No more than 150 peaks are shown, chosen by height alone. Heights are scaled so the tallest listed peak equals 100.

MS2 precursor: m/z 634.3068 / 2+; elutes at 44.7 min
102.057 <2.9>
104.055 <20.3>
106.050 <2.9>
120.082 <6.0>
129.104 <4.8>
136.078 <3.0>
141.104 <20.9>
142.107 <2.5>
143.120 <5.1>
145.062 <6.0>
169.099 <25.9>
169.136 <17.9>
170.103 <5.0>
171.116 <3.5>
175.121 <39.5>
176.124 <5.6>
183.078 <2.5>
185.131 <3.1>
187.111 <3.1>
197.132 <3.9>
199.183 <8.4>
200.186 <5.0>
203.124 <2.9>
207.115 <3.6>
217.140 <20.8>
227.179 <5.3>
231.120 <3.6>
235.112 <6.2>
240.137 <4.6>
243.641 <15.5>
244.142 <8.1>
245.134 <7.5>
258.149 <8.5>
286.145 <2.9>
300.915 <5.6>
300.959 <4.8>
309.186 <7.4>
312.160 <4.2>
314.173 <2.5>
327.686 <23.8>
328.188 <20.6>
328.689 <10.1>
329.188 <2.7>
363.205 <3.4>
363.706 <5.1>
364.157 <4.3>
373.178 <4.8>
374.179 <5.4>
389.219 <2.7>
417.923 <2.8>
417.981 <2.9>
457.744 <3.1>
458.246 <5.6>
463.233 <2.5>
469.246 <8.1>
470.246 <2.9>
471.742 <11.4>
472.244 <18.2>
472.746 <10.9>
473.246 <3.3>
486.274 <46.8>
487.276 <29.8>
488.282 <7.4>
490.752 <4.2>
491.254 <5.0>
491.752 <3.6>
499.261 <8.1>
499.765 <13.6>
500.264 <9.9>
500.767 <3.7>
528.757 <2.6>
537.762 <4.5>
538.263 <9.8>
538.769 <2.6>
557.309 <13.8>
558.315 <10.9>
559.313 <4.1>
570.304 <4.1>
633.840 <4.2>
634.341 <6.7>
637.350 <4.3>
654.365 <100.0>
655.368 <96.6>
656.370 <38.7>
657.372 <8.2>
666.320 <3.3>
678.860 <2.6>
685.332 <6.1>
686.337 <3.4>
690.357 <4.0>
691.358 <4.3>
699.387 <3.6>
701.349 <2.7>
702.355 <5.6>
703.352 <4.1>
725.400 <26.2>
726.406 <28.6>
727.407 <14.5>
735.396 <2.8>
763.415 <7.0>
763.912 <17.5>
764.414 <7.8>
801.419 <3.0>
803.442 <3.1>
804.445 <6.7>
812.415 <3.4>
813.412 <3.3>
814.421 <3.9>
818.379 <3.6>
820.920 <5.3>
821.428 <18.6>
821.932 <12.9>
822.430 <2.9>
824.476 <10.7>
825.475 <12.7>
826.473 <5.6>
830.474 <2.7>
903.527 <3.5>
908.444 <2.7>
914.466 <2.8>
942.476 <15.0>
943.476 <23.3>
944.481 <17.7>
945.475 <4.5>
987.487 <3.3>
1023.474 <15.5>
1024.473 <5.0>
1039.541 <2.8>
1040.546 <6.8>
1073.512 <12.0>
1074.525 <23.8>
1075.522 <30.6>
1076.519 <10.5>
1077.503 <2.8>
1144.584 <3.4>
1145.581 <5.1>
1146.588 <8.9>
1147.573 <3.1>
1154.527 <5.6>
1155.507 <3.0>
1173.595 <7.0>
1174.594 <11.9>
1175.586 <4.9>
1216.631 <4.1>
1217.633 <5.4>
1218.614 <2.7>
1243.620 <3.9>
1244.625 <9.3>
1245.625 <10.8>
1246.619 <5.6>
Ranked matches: {"IMDEIQFDEK": "60%"}
Observed mass: 1266.599 Da
Marked peaks: 104.055 [immonium M]; 120.082 [immonium F]; 217.140 [a2]; 245.134 [b2]; 258.149 [y2-H2O]; 373.178 [y3-H2O]; 666.320 [y5]; 908.444 [y7]; 1023.474 [y8]; 1024.473 [y8 iso1]

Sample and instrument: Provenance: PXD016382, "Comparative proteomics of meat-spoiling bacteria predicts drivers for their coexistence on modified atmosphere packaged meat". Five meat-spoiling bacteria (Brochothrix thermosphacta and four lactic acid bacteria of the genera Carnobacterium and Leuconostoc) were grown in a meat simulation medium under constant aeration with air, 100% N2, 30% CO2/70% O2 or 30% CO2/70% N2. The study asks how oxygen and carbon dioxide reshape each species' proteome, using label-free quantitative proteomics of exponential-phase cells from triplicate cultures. Enzyme: trypsin. Recorded with HCD fragmentation (instrument: Q Exactive HF-X).